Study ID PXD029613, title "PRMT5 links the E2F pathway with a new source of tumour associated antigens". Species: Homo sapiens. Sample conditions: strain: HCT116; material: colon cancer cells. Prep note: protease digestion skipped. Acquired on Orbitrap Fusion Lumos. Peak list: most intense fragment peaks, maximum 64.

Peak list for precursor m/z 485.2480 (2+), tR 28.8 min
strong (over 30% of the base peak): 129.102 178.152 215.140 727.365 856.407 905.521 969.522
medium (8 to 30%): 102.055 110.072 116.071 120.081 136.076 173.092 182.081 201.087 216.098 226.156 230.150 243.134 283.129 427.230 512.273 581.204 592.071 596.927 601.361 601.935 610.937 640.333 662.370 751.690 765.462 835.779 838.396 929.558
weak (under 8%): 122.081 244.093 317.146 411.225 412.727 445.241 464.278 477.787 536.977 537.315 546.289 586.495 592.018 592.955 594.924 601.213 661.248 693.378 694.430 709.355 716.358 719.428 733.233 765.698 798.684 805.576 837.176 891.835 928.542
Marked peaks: 102.055 (Imm-E), 136.076 (Imm-Y), 182.081 (y(1)), 215.140 (a(2)), 243.134 (b(2)), 283.129 (y(2)), 317.146 (SQT internal), 411.225 (y(3)), 445.241 (SQTK internal), 512.273 (y(4)), 640.333 (y(5)), 709.355 (y(6)-H2O), 727.365 (y(6)), 838.396 (y(7)-H2O), 856.407 (y(7))
Ranked matches:
1. LESQTKTY: 99%
Modifications: none
Formula: C42H68N10O16
Calculated mass: 968.4815 Da
Mass error: -0.0 ppm
Cleavages seen: 7 of 7
Stretches of unproven order: none